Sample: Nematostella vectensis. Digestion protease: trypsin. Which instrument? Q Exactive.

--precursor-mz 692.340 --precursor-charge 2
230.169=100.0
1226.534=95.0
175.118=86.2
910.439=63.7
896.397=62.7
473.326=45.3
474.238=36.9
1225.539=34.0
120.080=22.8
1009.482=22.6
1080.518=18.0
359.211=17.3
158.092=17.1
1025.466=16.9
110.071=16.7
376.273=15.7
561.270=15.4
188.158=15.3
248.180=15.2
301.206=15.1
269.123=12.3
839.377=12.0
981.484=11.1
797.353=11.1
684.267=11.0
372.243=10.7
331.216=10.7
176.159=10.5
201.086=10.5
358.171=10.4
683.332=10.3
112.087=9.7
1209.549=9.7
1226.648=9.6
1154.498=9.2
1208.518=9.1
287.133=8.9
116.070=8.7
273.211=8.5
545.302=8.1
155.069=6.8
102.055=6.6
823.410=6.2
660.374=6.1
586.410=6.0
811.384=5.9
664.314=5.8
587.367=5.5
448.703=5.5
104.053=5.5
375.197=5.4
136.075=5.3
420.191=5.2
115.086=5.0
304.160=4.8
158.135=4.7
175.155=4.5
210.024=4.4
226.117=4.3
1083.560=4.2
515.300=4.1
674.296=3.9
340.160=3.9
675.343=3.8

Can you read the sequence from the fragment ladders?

Since the precursor at m/z 692.340 has charge 2+, its neutral mass is 1382.665 Da.

We read the y series from the C-terminus, starting from water plus a proton (19.018):
y1 175.118: +156.100 = R
y2 304.160: +129.042 = E
y3 375.197: +71.037 = A
y5 545.302: +170.105 = a gap that may be A + V, or G + L/I (this step gives no order)
y7 823.410: +278.108 = a gap that may be D + Y, or F + M (this step gives no order)
y8 910.439: +87.029 = S
y9 1025.466: +115.027 = D
From the final y ion to the full peptide (MH+): 358.21 = E with the terminal +229.16

b ladder (N-terminus first), start = proton (1.007):
b1 359.211: +358.204 = E with the terminal +229.16
b2 474.238: +115.027 = D
b3 561.270: +87.032 = S
b5 839.377: +278.107 = a gap that may be D + Y, or F + M (this step gives no order)
b6 896.397: +57.020 = G
b7 1009.482: +113.085 = L/I
b8 1080.518: +71.036 = A
Delta mass, final b ion to full peptide (MH+ minus water): 285.14 = a gap that may be E + R, or V + W (this step gives no order)

Together the steps give [+229.1629]-EDS<278.107>GLAER, with each open stretch written as its mass. Read L as L or I.

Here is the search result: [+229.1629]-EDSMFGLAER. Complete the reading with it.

MF accounts for the 278.107 gap (calc. 278.109).
The whole peptide comes to 1382.670 Da, against 1382.665 measured.

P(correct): 0.99
Peak identities: whole tag = 230.169 | y1 = 175.118 | y8 = 910.439 | b6 = 896.397 | b2 = 474.238 | imm(F) = 120.080 | b7 = 1009.482 | b8 = 1080.518 | b1 = 359.211 | y1-NH3 = 158.092 | y9 = 1025.466 | b3 = 561.270 | b5 = 839.377 | a7 = 981.484 | a1 = 331.216 | internal-AE = 201.086 | y3-NH3 = 358.171 | prec-H2O²⁺ = 683.332 | imm(R-NH3) = 112.087 | y2-NH3 = 287.133 | y5 = 545.302 | imm(E) = 102.055 | y7 = 823.410 | a5 = 811.384 | imm(M) = 104.053 | y3 = 375.197 | y2 = 304.160 | b4-H2O = 674.296 | y6-NH3 = 675.343